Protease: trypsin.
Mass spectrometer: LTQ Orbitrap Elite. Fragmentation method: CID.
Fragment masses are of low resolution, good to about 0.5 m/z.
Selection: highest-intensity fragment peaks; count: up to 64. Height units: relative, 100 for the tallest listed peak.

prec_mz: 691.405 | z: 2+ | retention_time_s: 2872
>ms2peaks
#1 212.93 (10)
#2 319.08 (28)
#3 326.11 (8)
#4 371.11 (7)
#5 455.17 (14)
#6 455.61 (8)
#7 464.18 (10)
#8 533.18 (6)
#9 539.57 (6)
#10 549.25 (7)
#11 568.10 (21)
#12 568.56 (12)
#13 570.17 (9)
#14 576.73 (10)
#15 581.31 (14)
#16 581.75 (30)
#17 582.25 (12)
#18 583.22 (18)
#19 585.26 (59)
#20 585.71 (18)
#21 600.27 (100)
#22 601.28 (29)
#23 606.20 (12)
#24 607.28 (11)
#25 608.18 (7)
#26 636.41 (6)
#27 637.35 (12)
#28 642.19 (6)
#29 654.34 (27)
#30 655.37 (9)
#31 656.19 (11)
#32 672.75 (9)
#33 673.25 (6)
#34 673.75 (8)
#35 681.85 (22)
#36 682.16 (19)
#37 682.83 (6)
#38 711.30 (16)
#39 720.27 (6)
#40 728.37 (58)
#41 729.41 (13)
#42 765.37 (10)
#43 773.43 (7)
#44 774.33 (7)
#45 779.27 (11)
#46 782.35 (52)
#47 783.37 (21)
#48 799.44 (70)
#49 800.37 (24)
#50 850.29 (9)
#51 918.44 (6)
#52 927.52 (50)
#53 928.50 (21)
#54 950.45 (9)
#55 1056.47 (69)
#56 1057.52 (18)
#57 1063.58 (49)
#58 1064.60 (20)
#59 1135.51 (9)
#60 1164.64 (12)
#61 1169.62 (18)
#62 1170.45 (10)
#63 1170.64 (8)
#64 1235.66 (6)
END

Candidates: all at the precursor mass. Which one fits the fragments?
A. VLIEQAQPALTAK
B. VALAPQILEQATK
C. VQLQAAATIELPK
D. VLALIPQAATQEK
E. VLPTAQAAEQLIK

Choice A (VLIEQAQPALTAK). How many b and y ions match? 20 for A, 6 for B, 4 for C, 7 for D and 6 for E.

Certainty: 0.99
Matched peaks:
m/z 600.27: y6
m/z 799.44: y8
m/z 1056.47: y10
m/z 585.26: y11²⁺
m/z 728.37: y7
m/z 782.35: b7
m/z 927.52: y9
m/z 1063.58: b10
m/z 601.28: y6 13C
m/z 319.08: y3
m/z 654.34: b6
m/z 800.37: y8 13C
m/z 783.37: b7 13C
m/z 928.50: y9 13C
m/z 1064.60: b10 13C
m/z 682.16: parent-H2O²⁺
m/z 1169.62: y11
m/z 1057.52: y10 13C
m/z 583.22: b5
m/z 711.30: y7-NH3
m/z 455.17: b4
m/z 729.41: y7 13C
m/z 637.35: b6-NH3
m/z 1164.64: b11
m/z 1170.45: y11 13C
m/z 464.18: y9²⁺
m/z 765.37: b7-NH3
m/z 655.37: b6 13C
m/z 950.45: b9
m/z 326.11: b3
m/z 636.41: b6-H2O
m/z 1235.66: b12